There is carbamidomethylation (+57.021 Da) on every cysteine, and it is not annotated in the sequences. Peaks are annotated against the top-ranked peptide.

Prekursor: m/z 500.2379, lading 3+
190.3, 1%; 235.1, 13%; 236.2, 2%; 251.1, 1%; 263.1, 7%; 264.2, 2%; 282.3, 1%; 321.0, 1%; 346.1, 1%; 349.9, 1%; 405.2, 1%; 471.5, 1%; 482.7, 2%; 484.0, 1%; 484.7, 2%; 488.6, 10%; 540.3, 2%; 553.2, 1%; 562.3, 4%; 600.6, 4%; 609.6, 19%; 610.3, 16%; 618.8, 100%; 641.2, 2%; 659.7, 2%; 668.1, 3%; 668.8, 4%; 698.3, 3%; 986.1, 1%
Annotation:
  540.3 y4
  698.3 y6 +GT
  562.3 y9++ +HCQ
  618.8 y10++ +L
  668.8 y11++ +V
  263.1 b2 +YV
  609.6 b10++
  484.7 y8-H2O++
  235.1 a2
Match: YVLHCQGTEEEK[Label:13C(6)]
P(correct): 0.99
PTMs: a heavy SILAC label on K12
Molecular formula: C57[13C]6H97N17O23S
Theoretical neutral mass: 1497.6865 Da
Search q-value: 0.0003
Species: Mus musculus
Order not shown by the fragments: H4-Q6, G7-T8, E11-K12

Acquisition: Sample origin: Mus musculus. Conditions of this sample: strain: TtT/GF; material: cultured cells; silac mix: vehicle (light) and SB431542 TGFβ receptor I inhibitor (heavy); fraction: fraction 5. Peptides were generated by digestion with trypsin. Acquisition instrument: LTQ Orbitrap. Expect fragment mass errors of up to 0.5 m/z.